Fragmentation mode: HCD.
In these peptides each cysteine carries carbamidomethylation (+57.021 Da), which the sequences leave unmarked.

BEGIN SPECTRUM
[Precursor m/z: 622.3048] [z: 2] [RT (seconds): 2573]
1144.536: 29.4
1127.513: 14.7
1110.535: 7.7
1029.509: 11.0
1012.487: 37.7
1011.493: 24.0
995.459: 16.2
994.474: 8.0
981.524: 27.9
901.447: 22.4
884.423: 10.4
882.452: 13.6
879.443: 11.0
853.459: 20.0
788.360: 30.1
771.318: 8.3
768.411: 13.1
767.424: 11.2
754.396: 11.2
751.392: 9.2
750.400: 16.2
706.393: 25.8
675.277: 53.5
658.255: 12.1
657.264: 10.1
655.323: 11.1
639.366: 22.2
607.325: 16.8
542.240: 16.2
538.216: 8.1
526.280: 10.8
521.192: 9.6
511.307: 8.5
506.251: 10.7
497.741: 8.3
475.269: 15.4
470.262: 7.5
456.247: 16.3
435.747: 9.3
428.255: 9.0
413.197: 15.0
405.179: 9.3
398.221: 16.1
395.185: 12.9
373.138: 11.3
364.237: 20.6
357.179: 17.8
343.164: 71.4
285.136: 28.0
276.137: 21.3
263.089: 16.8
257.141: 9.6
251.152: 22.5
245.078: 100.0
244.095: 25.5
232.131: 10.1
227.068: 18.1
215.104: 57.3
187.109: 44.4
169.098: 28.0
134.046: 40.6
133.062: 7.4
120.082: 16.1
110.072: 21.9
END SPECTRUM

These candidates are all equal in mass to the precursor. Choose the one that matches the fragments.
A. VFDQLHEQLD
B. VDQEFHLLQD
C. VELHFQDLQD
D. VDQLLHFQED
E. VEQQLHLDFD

D, that is, VDQLLHFQED. For the b and y ions, the match counts are 2 for A, 6 for B, 3 for C, 14 for D and 3 for E.

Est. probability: 99%
Matched peaks: 245.078 = y2-H2O; 343.164 = b3; 215.104 = b2; 675.277 = y5; 187.109 = a2; 134.046 = y1; 1012.487 = y8-NH3; 788.360 = y6; 1144.536 = y9; 285.136 = internal HF; 981.524 = b8; 706.393 = b6; 244.095 = internal DQ; 1011.493 = y8-H2O; 251.152 = internal LH; 901.447 = y7; 110.072 = immonium H; 276.137 = internal FQ; 364.237 = internal LLH; 853.459 = b7; 357.179 = internal DQL; 263.089 = y2; 456.247 = b4; 542.240 = internal HFQE; 120.082 = immonium F; 398.221 = internal LHF; 413.197 = internal HFQ; 1127.513 = y9-NH3; 658.255 = y5-NH3; 373.138 = y3-H2O; 1029.509 = y8; 526.280 = internal LHFQ; 506.251 = y8-H2O++; 884.423 = y7-NH3; 657.264 = y5-H2O; 521.192 = y4-NH3; 257.141 = internal HF-CO; 405.179 = internal FQE; 428.255 = a4; 511.307 = internal LLHF; 538.216 = y4; 470.262 = internal DQLL